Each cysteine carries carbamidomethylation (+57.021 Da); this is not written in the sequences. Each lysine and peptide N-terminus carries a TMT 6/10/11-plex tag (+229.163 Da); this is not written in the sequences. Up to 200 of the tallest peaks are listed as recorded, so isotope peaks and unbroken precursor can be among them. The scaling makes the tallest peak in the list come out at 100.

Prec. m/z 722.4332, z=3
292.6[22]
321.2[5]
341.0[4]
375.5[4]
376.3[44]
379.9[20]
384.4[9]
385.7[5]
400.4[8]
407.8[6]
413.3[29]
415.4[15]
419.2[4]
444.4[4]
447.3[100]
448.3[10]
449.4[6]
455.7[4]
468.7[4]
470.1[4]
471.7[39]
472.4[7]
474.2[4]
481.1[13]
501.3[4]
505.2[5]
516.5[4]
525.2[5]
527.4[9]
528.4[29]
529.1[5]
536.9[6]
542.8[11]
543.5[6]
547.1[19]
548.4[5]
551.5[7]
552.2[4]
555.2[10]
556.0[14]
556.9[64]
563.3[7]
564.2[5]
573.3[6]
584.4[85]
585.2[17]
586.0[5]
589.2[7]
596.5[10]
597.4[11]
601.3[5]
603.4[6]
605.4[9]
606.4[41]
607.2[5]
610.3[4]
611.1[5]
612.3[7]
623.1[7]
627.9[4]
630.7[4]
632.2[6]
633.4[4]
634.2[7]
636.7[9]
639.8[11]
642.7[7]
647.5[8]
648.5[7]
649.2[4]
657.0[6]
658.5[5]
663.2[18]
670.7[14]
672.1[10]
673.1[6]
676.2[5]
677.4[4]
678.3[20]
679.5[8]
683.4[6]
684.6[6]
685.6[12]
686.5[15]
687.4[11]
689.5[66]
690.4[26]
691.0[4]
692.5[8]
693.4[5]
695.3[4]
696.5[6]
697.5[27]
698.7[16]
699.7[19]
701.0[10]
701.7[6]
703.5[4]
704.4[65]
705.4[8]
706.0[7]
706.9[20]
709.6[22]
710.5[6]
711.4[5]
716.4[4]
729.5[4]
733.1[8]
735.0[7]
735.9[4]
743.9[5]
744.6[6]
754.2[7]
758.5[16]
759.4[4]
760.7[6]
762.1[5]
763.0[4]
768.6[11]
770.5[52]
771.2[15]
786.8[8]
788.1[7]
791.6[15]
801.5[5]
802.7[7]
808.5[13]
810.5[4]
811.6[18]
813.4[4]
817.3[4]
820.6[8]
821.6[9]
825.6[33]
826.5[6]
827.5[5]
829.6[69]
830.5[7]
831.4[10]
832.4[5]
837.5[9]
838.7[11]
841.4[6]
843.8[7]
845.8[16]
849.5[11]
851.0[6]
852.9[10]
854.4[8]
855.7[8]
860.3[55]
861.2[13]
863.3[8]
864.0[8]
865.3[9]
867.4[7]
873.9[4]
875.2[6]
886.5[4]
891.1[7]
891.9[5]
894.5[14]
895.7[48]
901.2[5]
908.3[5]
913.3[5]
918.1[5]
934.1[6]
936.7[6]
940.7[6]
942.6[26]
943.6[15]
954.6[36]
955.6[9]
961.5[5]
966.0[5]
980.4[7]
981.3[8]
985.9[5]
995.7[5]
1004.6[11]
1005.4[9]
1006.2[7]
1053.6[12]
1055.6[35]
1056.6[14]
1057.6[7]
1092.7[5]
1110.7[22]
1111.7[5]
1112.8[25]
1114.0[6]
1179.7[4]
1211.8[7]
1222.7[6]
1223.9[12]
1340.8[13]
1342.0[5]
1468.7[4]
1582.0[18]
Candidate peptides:
1) GLTWAALLGVEGAIHAK: confident, 99%
PTMs: only the fixed ones; Mass error: +0.2 ppm; Bonds covered: 14 of 16; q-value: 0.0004; Species: Homo sapiens; Observed mass: 2164.278 Da
Fragment assignments:
  376.3 y1+
  400.4 b2+
  413.3 y6++
  447.3 y2+
  448.3 y2+ isotope
  501.3 b3+
  527.4 y8++
  528.4 b8++
  556.0 y9++ or y14+++
  556.9 b9++
  584.4 y3+
  585.2 y3+ isotope
  597.4 b10-H2O++
  606.4 b10++
  697.5 y4+
  699.7 b12++
  704.4 y12++
  758.5 b5+
  759.4 b5+ isotope
  768.6 y5+
  791.6 b14++
  808.5 y6-NH3+
  811.6 b6-H2O+
  825.6 y6+
  826.5 y6+ isotope
  829.6 b6+
  830.5 b6+ isotope
  860.3 b15++
  895.7 b16++
  942.6 b7+
  943.6 b7+ isotope
  954.6 y7+
  955.6 y7+ isotope
  1053.6 y8+
  1055.6 b8+
  1056.6 b8+ isotope
  1110.7 y9+
  1111.7 y9+ isotope
  1112.8 b9+
  1114.0 b9+ isotope
  1211.8 b10+
  1223.9 y10+
  1340.8 b11+
  1342.0 b11+ isotope
  1582.0 b14+

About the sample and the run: The sample is from Homo sapiens. For digestion, trypsin was used. Mass spectrometer: Orbitrap Fusion Lumos. Fragmentation method: CID. Fragment m/z values are accurate only to about 0.5.